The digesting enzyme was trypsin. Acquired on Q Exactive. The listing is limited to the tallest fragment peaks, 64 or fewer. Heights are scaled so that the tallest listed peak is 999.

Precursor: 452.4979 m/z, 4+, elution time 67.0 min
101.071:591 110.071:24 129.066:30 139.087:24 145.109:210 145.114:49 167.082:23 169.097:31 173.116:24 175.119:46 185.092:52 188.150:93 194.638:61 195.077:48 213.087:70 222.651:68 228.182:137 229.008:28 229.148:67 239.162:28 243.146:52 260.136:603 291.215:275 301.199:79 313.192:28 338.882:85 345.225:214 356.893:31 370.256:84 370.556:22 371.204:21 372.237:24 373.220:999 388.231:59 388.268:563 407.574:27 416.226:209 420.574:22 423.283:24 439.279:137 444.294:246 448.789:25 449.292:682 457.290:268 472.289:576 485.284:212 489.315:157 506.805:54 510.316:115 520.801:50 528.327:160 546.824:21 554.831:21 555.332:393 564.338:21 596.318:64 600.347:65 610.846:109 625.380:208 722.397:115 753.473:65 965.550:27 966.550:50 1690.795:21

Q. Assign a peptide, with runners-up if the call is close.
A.
#1 [+144.1021]-DLVQPDK[+144.1021]PAS[+79.9663]PK[+144.1021] [99%]

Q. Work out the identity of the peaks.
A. Q immonium at 101.07, whole tag at 145.11, internal-PA at 169.10, internal-PD-CO at 185.09, y2++ at 194.64, internal-PD at 213.09, y3-H3PO4++ at 229.15, b1 at 260.14, y1 at 291.22, y5-H3PO4++ at 313.19, a2 at 345.23, y2-H2O at 370.26, b2 at 373.22, internal-DK[+144.1021] at 388.23, y2 at 388.27, a3 at 444.29, y6-H3PO4++ at 449.29, y3-H3PO4 at 457.29, b3 at 472.29, internal-PDK[+144.1021] at 485.28, y7-H3PO4++ at 506.81, y4-H3PO4 at 528.33, y8-H3PO4++ at 555.33, b4 at 600.35, y5-H3PO4 at 625.38

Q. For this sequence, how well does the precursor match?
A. Using the theoretical m/z of 452.4986, one obtains an error of -1.6 ppm.

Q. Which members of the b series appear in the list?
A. b1, b2, b3 and b4.